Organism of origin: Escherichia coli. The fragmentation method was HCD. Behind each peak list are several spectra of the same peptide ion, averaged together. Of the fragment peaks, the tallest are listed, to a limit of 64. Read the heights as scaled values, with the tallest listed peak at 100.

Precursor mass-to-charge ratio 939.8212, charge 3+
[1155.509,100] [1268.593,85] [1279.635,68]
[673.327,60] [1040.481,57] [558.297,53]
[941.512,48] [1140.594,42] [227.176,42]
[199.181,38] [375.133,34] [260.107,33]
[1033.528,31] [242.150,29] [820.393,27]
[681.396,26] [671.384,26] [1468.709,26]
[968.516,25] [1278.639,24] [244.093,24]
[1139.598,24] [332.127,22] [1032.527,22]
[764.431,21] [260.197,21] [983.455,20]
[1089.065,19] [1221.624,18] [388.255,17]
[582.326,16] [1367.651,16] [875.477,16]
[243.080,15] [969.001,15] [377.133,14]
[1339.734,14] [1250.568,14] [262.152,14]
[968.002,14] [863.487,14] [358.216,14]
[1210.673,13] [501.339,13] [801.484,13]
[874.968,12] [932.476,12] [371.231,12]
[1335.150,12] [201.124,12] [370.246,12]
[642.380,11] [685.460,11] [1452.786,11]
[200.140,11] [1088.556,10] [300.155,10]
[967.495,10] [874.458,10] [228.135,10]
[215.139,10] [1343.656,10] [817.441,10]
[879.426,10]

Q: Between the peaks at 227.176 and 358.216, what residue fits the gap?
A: That is a gap of 131.040, so it matches methionine (M) (residue mass 131.040).

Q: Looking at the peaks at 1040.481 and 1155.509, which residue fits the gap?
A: The separation is 115.028, consistent with asparagine (N) with deamidation at residue mass 115.027.

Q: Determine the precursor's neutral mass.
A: 2816.442 Da, from (m/z − 1.00728) × 3.

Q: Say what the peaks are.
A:
ion	m/z
y2	262.152
y6	673.327
y7	820.393
y8	983.455
y9	1040.481
y10	1155.509
y11	1268.593
y12	1367.651
y13	1468.709
b2	227.176
b3	358.216
b5	558.297
b6	671.384
y23-H2O++	1221.624
a2	199.181
internal-NI-CO	200.140
internal-TV	201.124
internal-IT	215.139
internal-NI	228.135
internal-MAE	332.127

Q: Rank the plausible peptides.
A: IIMAEIPSPLGNITVIN(+0.98)GYFPQGESR
Assignment confidence: firm

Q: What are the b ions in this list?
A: b2, b3, b5 and b6.